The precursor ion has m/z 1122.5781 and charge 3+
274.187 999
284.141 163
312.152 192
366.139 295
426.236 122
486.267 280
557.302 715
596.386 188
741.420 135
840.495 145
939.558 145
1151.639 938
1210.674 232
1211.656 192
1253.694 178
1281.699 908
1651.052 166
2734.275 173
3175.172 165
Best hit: RVINLPLDSMAAPWETGDTFPDVVAIAPDVR, 0.90
PTMs: none; Formula: C151H237N39O46S; Monoisotopic mass: 3364.7126 Da; Precursor error: -0.0 ppm; Intensity explained: 82%; Bond coverage: 10 of 30; Species: Homo sapiens; Order not shown by the fragments: R1-L5, P6-A11, P13-F20, P21-D22, A25-I26, P28-D29, V30-R31
Fragment matches:
274.19	y2
284.14	int(PW)
312.15	int(PDV)
486.27	y4
557.30	y5
596.39	b5
741.42	y7
840.50	y8
939.56	y9
1151.64	y11
1210.67	b11
1253.69	a12
1281.70	b12

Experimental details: Source organism: Homo sapiens. Proteins were digested with trypsin. The instrument used was Q Exactive. The peak lists were processed by MaxQuant, which moves fragments of known charge to their 1+ m/z.